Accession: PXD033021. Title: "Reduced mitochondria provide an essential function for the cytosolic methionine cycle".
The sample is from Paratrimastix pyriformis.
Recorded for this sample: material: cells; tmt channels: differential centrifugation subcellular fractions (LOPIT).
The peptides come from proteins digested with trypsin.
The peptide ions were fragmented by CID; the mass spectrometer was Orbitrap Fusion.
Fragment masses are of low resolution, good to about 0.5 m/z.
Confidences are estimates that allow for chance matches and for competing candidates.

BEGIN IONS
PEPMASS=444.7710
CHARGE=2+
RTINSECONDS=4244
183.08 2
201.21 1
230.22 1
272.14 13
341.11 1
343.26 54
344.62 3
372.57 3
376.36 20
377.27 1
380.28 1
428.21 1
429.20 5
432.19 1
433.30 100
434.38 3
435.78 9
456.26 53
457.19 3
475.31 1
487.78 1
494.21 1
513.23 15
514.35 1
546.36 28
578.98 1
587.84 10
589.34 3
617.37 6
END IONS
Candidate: (ac)-SAAAIGK(tmt) [confident, 99%]
Formula: C36[13C]4H70N9[15N]O12; Intensity explained: 90%; Bond coverage: 5 of 6; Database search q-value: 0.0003; Protein match: MIP plasma membrane transporter (PAPYR_2035, A0ABQ8UVS4); Protein positions: 2-8; Taxon: Paratrimastix pyriformis; Precursor neutral mass: 887.527 Da; Residues whose order the peaks leave open: S1-A2
Fragment annotation: y(2) (433.30), b(4) (343.26), b(5) (456.26), y(3) (546.36), y(1) (376.36), b(6) (513.23), b(3) (272.14), precursor-H2O++ (435.78), y(4) (617.37), b(5) M+1 (457.19), y(5)++ (344.62), y(2) M+1 (434.38), y(1) M+1 (377.27), b(6) M+1 (514.35)